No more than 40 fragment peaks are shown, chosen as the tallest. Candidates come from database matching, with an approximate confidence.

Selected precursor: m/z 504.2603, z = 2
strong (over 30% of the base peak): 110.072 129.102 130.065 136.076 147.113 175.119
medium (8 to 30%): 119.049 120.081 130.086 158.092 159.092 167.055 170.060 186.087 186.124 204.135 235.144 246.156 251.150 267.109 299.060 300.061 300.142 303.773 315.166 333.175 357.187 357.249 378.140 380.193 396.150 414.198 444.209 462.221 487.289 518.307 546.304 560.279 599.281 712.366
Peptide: (pyro)-QAILHEEGK
Match confidence: 99%
Modified residues: cyclisation to pyroglutamate on the N-terminus | Mass error: -2.3 ppm | Intensity explained: 44% | Backbone bonds with an ion: 6 of 8 | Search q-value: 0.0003 | Source protein: Ryanodine receptor (RyR, Q24498) | Location: 376-384 | Protein's organism: Drosophila melanogaster | Neutral mass: 1006.506 Da
Explained peaks: 110.072 imm(H) | 129.102 y(1)-H2O | 130.086 y(1)-NH3 | 147.113 y(1) | 186.124 y(2)-H2O | 204.135 y(2) | 300.142 y(5) 2+ | 315.166 y(3)-H2O | 333.175 y(3) | 378.140 internal HEE-H2O | 380.193 internal LHE | 396.150 internal HEE | 444.209 y(4)-H2O | 462.221 y(4) | 518.307 a(5) | 546.304 b(5) | 599.281 y(5) | 712.366 y(6)

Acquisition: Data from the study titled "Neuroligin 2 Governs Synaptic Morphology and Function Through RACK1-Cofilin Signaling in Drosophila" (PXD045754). The sample originates from Drosophila melanogaster. Conditions of this sample: extract: affinity pull-down. The peptides come from proteins digested with trypsin. Data were collected with HCD fragmentation on Q Exactive.